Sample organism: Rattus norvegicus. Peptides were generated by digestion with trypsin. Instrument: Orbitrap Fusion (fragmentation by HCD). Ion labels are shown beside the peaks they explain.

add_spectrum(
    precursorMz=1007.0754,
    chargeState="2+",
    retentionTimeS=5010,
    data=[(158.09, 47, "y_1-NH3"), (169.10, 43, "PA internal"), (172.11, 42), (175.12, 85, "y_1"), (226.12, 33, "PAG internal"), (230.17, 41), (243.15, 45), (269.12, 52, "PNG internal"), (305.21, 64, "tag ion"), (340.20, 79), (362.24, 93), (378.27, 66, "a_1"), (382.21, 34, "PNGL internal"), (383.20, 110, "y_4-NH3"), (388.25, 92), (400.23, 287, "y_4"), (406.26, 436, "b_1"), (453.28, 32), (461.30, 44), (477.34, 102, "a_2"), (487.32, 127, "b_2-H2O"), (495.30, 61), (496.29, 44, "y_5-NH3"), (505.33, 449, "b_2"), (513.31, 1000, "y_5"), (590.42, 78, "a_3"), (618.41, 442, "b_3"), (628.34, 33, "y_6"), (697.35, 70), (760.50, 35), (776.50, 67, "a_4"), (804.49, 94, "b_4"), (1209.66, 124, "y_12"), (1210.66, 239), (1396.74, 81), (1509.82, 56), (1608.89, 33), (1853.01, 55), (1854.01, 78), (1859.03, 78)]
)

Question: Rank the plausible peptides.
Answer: (tmtpro)-TVLWPNGLSLDIPAGR
Conf.: very strong, 99%
Alternative assignments: none

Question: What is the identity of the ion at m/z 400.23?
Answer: The signal at m/z 400.23 corresponds to y_4, namely the last 4 residues (PAGR), charge 1+.